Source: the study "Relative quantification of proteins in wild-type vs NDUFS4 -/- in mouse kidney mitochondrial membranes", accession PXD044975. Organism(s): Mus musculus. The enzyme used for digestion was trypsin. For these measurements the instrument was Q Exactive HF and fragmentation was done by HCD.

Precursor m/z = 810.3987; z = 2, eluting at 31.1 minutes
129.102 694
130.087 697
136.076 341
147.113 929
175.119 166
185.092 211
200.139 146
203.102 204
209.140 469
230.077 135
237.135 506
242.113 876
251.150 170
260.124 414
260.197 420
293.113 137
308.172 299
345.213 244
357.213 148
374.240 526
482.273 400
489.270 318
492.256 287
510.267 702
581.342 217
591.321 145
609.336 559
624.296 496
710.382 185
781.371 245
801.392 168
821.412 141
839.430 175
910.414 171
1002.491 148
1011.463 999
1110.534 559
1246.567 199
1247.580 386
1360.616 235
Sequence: TTGLHVTEYEDNLK
Reliability: near certain, 99%
Precursor mass error: -0.6 ppm
Share of listed intensity explained: 96%
Backbone bonds with an ion: 12 of 13
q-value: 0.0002
Protein match: Electron transfer flavoprotein-ubiquinone oxidoreductase, mitochondrial (Etfdh, Q921G7)
Location: 426-439
Organism: Mus musculus
Residues the ladder does not order: none
Fragment assignments: 129.102 [y1-H2O], 130.087 [y1-NH3], 136.076 [imm(Y)], 147.113 [y1], 185.092 [b2-H2O], 203.102 [b2], 209.140 [int. HV-CO], 230.077 [int. DN], 237.135 [int. HV], 242.113 [b3-H2O], 251.150 [int. LH], 260.124 [b3], 260.197 [y2], 293.113 [int. EY], 308.172 [int. GLH], 357.213 [y3-NH3], 374.240 [y3], 482.273 [a5], 489.270 [y4], 492.256 [b5-H2O], 510.267 [b5], 581.342 [a6], 591.321 [b6-H2O], 609.336 [b6], 624.296 [y10++], 710.382 [b7], 781.371 [y6], 801.392 [p-H2O++], 821.412 [b8-H2O], 839.430 [b8], 910.414 [y7], 1002.491 [b9], 1011.463 [y8], 1110.534 [y9], 1246.567 [b11], 1247.580 [y10], 1360.616 [b12]